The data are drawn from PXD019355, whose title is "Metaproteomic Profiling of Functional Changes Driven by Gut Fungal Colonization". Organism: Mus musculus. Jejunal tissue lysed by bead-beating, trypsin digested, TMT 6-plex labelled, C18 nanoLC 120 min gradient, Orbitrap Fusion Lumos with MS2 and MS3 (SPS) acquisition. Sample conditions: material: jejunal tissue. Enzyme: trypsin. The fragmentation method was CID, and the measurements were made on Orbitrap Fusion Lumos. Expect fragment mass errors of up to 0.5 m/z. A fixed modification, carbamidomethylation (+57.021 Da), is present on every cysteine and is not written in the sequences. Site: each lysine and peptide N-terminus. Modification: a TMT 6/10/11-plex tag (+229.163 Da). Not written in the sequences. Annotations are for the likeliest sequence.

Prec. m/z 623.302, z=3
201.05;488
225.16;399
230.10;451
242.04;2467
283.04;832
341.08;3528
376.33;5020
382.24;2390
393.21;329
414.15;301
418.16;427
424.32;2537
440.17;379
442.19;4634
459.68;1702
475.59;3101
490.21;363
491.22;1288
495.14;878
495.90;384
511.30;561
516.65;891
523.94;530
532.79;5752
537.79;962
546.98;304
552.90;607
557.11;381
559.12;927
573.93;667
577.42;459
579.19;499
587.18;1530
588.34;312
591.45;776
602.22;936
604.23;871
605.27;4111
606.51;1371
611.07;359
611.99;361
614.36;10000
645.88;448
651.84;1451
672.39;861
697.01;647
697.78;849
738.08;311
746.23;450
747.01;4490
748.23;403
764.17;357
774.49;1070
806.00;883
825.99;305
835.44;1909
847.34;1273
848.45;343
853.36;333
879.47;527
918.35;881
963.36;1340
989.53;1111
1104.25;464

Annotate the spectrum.
376.33: y1 | 747.01: b11^2 | 605.27: a3 | 475.59: y2 | 424.32: b5^2 | 459.68: b6^2 | 847.34: b5 | 989.53: b7 | 918.35: b6 | 495.14: b7^2 | 604.23: y3 | 511.30: y7^2 | 879.47: y5 | 848.45: b5 iso1

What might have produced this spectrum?
DCQDVAADCEVK (0.99)

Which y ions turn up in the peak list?
y1, y2, y3, y5 and y7.

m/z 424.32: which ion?
It is b5^2 at m/z 424.32: the first 5 residues (DCQDV), charge 2+.